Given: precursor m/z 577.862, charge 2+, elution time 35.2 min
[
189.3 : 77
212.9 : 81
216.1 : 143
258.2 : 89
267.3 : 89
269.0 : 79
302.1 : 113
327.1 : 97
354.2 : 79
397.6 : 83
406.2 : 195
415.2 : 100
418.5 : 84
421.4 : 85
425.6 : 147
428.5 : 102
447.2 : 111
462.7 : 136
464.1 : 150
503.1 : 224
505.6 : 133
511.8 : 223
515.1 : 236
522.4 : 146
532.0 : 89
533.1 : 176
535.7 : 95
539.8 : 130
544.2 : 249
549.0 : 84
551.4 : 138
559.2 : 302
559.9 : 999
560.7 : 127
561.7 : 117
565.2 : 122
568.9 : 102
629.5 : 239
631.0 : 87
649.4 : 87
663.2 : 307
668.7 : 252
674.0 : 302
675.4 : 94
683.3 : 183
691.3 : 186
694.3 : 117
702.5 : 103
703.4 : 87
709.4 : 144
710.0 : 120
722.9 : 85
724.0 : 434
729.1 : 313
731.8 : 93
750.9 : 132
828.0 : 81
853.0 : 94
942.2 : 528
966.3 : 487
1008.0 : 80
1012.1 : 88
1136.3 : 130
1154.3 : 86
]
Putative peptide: IVNVVKAEIGI
Confidence: good
Elemental formula: C53H95N13O15
Calculated monoisotopic mass: 1153.7071 Da
Share of listed intensity explained: 16%
Bond coverage: 4 of 10
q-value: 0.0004
Protein: Phosphoglucosamine mutase (glmM, A0A2T5INY0)
Protein's organism: Trichococcus patagoniensis
Observed mass: 1153.709 Da
Stretches of unproven order: I1-V2, N3-V4, V5-E8, G10-I11
Marked peaks:
[
189.3 : 77 ?
212.9 : 81 b2
216.1 : 143 ?
258.2 : 89 ?
267.3 : 89 ?
269.0 : 79 ?
302.1 : 113 y3
327.1 : 97 b3 or b6++
354.2 : 79 ?
397.6 : 83 ?
406.2 : 195 ?
415.2 : 100 ?
418.5 : 84 ?
421.4 : 85 ?
425.6 : 147 ?
428.5 : 102 ?
447.2 : 111 ?
462.7 : 136 ?
464.1 : 150 ?
503.1 : 224 ?
505.6 : 133 ?
511.8 : 223 ?
515.1 : 236 ?
522.4 : 146 ?
532.0 : 89 ?
533.1 : 176 ?
535.7 : 95 ?
539.8 : 130 ?
544.2 : 249 ?
549.0 : 84 ?
551.4 : 138 ?
559.2 : 302 ?
559.9 : 999 ?
560.7 : 127 ?
561.7 : 117 ?
565.2 : 122 ?
568.9 : 102 precursor-H2O++
629.5 : 239 ?
631.0 : 87 ?
649.4 : 87 ?
663.2 : 307 ?
668.7 : 252 ?
674.0 : 302 ?
675.4 : 94 ?
683.3 : 183 ?
691.3 : 186 ?
694.3 : 117 ?
702.5 : 103 ?
703.4 : 87 ?
709.4 : 144 ?
710.0 : 120 ?
722.9 : 85 ?
724.0 : 434 ?
729.1 : 313 y7
731.8 : 93 ?
750.9 : 132 ?
828.0 : 81 ?
853.0 : 94 ?
942.2 : 528 y9
966.3 : 487 b9
1008.0 : 80 ?
1012.1 : 88 ?
1136.3 : 130 ?
1154.3 : 86 ?
]

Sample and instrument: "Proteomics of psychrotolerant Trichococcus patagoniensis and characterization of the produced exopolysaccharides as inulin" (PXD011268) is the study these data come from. Organism: Trichococcus patagoniensis. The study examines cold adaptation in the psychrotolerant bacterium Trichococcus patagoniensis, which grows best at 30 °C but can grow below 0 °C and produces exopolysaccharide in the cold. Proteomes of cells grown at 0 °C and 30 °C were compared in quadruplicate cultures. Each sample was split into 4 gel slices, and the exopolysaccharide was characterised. Digested with trypsin. MS/MS on LTQ Orbitrap, fragmentation by CID. Fragments were measured at unit resolution, so match them within 0.5 m/z.